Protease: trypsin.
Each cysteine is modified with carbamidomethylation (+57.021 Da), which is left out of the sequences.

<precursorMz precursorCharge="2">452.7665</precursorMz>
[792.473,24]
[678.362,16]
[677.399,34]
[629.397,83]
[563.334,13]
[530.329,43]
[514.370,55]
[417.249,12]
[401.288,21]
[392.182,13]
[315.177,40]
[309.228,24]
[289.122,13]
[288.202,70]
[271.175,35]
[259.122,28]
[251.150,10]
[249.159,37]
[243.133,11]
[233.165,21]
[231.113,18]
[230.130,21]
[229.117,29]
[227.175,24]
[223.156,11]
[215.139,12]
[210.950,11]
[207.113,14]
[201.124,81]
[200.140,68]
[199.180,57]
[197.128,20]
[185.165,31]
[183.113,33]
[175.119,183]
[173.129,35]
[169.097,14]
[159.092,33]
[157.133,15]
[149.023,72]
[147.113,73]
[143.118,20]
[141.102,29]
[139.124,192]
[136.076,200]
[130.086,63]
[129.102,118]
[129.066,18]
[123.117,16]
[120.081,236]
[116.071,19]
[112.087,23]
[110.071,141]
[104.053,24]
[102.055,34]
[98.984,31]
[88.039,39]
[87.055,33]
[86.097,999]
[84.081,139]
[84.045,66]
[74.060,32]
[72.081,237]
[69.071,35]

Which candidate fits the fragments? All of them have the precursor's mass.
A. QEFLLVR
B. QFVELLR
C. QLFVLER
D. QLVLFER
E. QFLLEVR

B, that is, QFVELLR. b and y ions that find a matching peak: 1 for A, 5 for B, 2 for C, 1 for D and 2 for E.

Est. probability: 95%
Assigned peaks: 72.081 (imm V) | 84.045 (imm E-H2O) | 86.097 (imm L/I) | 102.055 (imm E) | 112.087 (imm R-NH3) | 120.081 (imm F) | 175.119 (y1) | 199.180 (internal LL-CO) | 201.124 (internal VE-CO) | 215.139 (internal EL-CO) | 227.175 (internal LL) | 229.117 (internal VE) | 243.133 (internal EL) | 271.175 (y2-NH3) | 288.202 (y2) | 401.288 (y3) | 530.329 (y4) | 629.397 (y5)